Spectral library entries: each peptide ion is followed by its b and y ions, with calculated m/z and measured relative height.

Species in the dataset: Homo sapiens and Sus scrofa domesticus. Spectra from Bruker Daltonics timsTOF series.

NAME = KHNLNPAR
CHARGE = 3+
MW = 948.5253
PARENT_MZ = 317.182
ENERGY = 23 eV
229.130,"37" y4^2
246.156,"72" y2
266.161,"100" b2
343.209,"92" y3
380.204,"49" b3
457.252,"85" y4
493.288,"92" b4
$$$$

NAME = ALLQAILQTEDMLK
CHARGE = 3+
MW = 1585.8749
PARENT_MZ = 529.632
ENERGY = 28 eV
260.197,"64" y2
391.237,"85" y3
426.271,"25" b4
432.710,"14" y7^2
489.252,"67" y8^2
497.308,"65" b5
506.264,"63" y4
610.392,"75" b6
635.307,"100" y5
736.355,"88" y6
864.413,"58" y7
1161.618,"70" y10
$$$$

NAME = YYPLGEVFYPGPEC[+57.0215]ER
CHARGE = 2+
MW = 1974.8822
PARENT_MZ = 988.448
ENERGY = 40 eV
327.134,"57" b2
464.192,"45" y3
537.271,"77" b4
594.292,"81" b5
690.288,"70" y5
723.335,"80" b6
747.309,"61" y6
822.403,"34" b7
844.362,"100" y7
969.472,"80" b8
1007.425,"85" y8
1132.535,"54" b9
1154.494,"49" y9
$$$$

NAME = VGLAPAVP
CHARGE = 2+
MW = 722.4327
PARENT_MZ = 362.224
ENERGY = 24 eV
215.139,"39" y2
270.181,"100" b3
341.218,"44" b4
438.271,"89" b5
509.308,"66" b6
608.377,"16" b7
$$$$

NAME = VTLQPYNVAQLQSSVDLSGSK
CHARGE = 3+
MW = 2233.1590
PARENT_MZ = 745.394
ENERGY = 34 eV
378.198,"38" y4
442.266,"40" b4
491.282,"14" y5
606.309,"46" y6
624.825,"68" y12^2
702.382,"56" b6
792.410,"39" y8
816.425,"25" b7
879.442,"100" y9
896.957,"65" y17^2
915.493,"47" b8
960.987,"68" y18^2
986.531,"58" b9
1007.500,"40" y10
1114.589,"44" b10
1120.584,"39" y11
1227.673,"14" b11
1248.643,"14" y12
$$$$

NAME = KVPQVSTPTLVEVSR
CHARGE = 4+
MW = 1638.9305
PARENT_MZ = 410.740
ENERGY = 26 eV
262.151,"57" y2
361.219,"36" y3
453.282,"86" b4
469.769,"58" b9^2
490.262,"100" y4
552.350,"86" b5
589.330,"50" y5
639.382,"32" b6
702.414,"88" y6
740.430,"38" b7
803.462,"79" y7
900.515,"29" y8
938.531,"27" b9
1051.615,"24" b10
$$$$

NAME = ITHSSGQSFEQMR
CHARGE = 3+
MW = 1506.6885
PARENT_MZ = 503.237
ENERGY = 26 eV
306.159,"15" y2
352.198,"78" b3
355.668,"71" y5^2
399.691,"44" b8^2
434.218,"100" y3
439.230,"56" b4
526.262,"41" b5
563.261,"77" y4
583.283,"62" b6
667.296,"47" b12^2
697.810,"44" y12^2
710.329,"50" y5
711.342,"33" b7
797.361,"57" y6
798.374,"71" b8
$$$$

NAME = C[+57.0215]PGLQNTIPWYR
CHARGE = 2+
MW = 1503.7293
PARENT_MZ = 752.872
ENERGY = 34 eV
315.112,"89" b3
428.196,"62" b4
524.262,"38" y3
621.314,"90" y4
670.298,"62" b6
734.398,"46" y5
835.446,"36" y6
884.429,"42" b8
949.489,"42" y7
981.482,"41" b9
1077.548,"100" y8
1247.653,"49" y10
$$$$

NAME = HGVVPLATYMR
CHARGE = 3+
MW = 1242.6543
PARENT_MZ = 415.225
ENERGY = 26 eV
294.156,"37" b3
306.159,"25" y2
321.157,"50" y5^2
393.224,"100" b4
469.223,"47" y3
490.277,"10" b5
570.270,"27" y4
603.361,"19" b6
641.308,"32" y5
754.392,"31" y6
851.444,"39" y7
$$$$

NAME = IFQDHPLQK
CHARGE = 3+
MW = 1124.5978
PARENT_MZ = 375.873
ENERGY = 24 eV
311.687,"47" y5^2
388.255,"53" y3
485.308,"50" y4
506.764,"51" y8^2
622.367,"43" y5
737.394,"21" y6
738.357,"100" b6
865.453,"17" y7
$$$$

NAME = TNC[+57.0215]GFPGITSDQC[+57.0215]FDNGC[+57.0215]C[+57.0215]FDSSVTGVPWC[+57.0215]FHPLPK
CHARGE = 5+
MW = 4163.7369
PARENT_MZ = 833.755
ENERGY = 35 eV
244.166,"48" y2
357.250,"18" y3
433.150,"44" b4
454.302,"7" y4
580.218,"44" b5
591.300,"100" y9^2
591.361,"33" y5
669.345,"53" y11^2
719.869,"83" y12^2
734.293,"17" b7
738.430,"6" y6
769.403,"54" y13^2
847.377,"31" b8
856.435,"48" y15^2
898.460,"42" y7
913.948,"27" y16^2
948.424,"32" b9
987.483,"32" y17^2
1147.513,"29" y19^2
1176.024,"22" y20^2
1181.592,"26" y9
1438.730,"31" y12
$$$$

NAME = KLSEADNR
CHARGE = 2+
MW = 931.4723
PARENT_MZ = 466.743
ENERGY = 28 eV
242.186,"91" b2
475.226,"52" y4
604.269,"62" y5
644.325,"66" b6
691.301,"64" y6
804.385,"100" y7
$$$$

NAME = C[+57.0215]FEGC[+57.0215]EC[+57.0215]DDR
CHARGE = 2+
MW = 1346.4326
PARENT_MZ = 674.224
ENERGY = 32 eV
290.146,"38" y2
308.106,"44" b2
405.173,"39" y3
437.149,"31" b3
494.170,"36" b4
565.203,"44" y4
694.246,"42" y5
783.244,"7" b6
854.277,"8" y6
911.298,"42" y7
1040.341,"100" y8
1187.409,"44" y9
$$$$

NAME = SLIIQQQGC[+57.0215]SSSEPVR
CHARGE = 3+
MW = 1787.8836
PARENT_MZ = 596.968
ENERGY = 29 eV
201.123,"43" b2
314.207,"57" b3
337.677,"73" y6^2
371.240,"32" y3
427.292,"38" b4
461.208,"27" y8^2
500.283,"69" y4
553.748,"57" y10^2
555.350,"34" b5
587.315,"100" y5
617.778,"40" y11^2
674.347,"93" y6
681.807,"29" y12^2
683.409,"15" b6
738.349,"35" y13^2
761.379,"74" y7
794.891,"35" y14^2
811.467,"25" b7
851.433,"29" y15^2
868.489,"30" b8
921.409,"42" y8
978.431,"38" y9
1028.519,"29" b9
1106.490,"12" y10
1234.548,"47" y11
$$$$